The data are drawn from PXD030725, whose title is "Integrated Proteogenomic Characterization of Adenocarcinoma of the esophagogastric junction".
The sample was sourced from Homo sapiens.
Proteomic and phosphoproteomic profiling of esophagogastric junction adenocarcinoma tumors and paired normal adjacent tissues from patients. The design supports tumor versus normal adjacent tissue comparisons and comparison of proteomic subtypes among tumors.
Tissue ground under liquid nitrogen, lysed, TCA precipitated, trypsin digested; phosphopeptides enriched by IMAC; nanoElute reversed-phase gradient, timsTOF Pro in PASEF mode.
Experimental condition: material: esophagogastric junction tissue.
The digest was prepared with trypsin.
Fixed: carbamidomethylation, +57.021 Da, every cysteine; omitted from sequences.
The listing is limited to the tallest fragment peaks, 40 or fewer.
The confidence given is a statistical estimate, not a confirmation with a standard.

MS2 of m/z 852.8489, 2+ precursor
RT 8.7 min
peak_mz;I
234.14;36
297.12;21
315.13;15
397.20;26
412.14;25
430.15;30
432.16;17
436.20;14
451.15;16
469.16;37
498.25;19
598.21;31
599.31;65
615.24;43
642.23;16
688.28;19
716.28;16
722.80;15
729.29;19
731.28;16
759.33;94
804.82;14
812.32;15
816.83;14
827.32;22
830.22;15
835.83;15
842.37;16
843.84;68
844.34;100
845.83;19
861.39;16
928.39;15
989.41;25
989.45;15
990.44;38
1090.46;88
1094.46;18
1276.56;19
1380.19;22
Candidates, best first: {"ENADGQTETCTTYSK": "99%"}
Theoretical neutral mass: 1703.6945 Da; Precursor mass error: -6.6 ppm; Backbone bonds with an ion: 9 of 14; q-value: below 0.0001; From protein: Phagosome assembly factor 1 (PHAF1, Q9BSU1); Position in protein: 336-350; Taxon: Homo sapiens
Ions assigned: 844.34 [prec-NH3 2+], 759.33 [y6], 1090.46 [y9], 843.84 [prec-H2O 2+], 599.31 [y5], 615.24 [b6], 469.16 [b5-H2O], 234.14 [y2], 598.21 [b6-NH3], 430.15 [b4], 397.20 [y3], 412.14 [b4-H2O], 989.41 [y8], 827.32 [b8-H2O], 297.12 [b3-H2O], 498.25 [y4], 842.37 [y7-H2O], 716.28 [b7], 315.13 [b3], 722.80 [y13-NH3 2+]